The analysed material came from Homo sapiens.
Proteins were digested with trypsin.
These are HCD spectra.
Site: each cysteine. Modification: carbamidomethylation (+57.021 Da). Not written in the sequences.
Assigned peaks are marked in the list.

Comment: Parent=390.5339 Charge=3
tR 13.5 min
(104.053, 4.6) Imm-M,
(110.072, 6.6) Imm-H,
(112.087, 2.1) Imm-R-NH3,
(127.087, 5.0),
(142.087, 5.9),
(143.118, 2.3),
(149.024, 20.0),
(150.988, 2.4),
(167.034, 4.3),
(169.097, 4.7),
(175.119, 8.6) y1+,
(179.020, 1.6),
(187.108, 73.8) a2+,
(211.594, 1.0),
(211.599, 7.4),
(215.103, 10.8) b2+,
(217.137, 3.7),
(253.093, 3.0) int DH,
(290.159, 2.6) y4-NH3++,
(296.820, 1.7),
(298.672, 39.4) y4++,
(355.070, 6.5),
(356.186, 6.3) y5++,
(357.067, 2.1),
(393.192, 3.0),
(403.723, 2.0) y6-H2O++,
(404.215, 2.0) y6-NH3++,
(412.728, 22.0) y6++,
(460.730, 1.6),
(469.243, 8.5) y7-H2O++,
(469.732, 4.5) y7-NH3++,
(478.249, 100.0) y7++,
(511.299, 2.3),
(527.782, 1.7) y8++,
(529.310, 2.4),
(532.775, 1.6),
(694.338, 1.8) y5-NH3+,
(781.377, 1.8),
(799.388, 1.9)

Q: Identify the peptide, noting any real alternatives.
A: DVMLDHQRR (confidence 99%)